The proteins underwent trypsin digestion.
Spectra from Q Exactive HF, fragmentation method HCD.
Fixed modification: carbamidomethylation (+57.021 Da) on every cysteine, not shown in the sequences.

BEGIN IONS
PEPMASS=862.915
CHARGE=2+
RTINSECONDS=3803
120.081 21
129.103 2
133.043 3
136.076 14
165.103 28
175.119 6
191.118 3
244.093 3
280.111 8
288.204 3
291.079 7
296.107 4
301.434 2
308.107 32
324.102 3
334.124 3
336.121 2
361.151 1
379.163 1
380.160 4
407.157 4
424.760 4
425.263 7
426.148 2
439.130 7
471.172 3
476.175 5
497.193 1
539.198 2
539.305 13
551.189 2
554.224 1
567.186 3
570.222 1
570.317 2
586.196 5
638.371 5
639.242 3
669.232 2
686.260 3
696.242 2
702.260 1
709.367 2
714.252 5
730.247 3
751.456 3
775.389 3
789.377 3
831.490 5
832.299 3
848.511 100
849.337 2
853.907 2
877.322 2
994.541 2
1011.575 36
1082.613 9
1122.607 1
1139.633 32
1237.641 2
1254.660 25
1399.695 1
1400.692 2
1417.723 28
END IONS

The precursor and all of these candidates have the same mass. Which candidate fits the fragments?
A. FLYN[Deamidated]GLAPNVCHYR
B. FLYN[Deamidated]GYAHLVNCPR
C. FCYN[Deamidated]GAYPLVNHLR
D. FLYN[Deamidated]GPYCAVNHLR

Choice C, FCYN[Deamidated]GAYPLVNHLR.

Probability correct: 0.99
What each peak is: {"imm. F": 120.081, "imm. C(cam)": 133.043, "imm. Y": 136.076, "y1+": 175.119, "N[Deamidated]GA internal": 244.093, "a2+": 280.111, "y2+": 288.204, "CY-CO internal": 296.107, "b2+": 308.107, "CY internal": 324.102, "YN[Deamidated]G internal": 336.121, "YN[Deamidated]GA internal": 407.157, "y7++": 424.760, "y3+": 425.263, "CYN[Deamidated] internal": 439.130, "b3+": 471.172, "y4+": 539.305, "y10++": 570.317, "b4+": 586.196, "y5+": 638.371, "a6+": 686.260, "b6-H2O+": 696.242, "y12++": 709.367, "b6+": 714.252, "y6+": 751.456, "y13++": 789.377, "y7-NH3+": 831.490, "y7+": 848.511, "p-H2O++": 853.907, "b7+": 877.322, "y8-NH3+": 994.541, "y8+": 1011.575, "y9+": 1082.613, "y10-NH3+": 1122.607, "y10+": 1139.633, "y11-NH3+": 1237.641, "y11+": 1254.660, "y12-NH3+": 1400.692, "y12+": 1417.723}